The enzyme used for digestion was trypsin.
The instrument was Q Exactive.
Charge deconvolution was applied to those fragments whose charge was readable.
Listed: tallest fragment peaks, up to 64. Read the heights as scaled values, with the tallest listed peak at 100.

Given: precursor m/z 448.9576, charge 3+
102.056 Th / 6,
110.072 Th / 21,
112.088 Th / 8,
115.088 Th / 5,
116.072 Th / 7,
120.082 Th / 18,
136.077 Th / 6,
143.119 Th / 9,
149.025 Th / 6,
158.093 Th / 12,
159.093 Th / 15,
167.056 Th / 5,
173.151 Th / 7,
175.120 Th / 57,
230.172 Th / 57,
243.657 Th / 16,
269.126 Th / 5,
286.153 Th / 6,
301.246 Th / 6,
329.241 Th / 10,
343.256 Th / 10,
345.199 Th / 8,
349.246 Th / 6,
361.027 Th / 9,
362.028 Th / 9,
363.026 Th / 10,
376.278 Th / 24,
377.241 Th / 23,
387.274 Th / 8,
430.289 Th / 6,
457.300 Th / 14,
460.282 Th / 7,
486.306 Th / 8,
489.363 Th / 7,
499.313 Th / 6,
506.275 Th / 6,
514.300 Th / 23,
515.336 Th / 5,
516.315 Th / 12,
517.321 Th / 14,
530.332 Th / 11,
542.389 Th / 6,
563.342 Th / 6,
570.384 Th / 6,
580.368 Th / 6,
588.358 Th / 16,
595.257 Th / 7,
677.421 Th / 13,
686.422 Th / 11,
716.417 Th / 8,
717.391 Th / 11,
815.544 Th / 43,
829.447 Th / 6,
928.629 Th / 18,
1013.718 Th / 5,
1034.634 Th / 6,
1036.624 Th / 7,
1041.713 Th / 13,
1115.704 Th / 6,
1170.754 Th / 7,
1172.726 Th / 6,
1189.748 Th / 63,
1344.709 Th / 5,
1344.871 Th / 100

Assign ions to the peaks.
* 175.120 = y1 +R
* 530.332 = y4 +LLE
* 343.256 = b1 +[TMT6plex]-L
* 815.544 = b3 +K[TMT6plex]D
* 928.629 = b4 +L
* 1041.713 = b5 +L
* 1170.754 = b6 +E
* 158.093 = y1-NH3
* 286.153 = y2-H2O
* 1013.718 = a5
* 1344.871 = prec
* 102.056 = immonium E
* 112.088 = immonium R-NH3
* 230.172 = tag ion

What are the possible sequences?
[TMT6plex]-LK[TMT6plex]DLLER
Match probability: 98%

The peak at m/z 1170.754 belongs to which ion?
m/z 1170.754 represents b6, namely the first 6 residues (LKDLLE), charge 1+.

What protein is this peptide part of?
Uncharacterized protein (PHG174, Q7WXG0), residues 103 to 109.

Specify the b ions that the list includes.
b1, b3, b4, b5 and b6.

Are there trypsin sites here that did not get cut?
1 left uncut: after K2.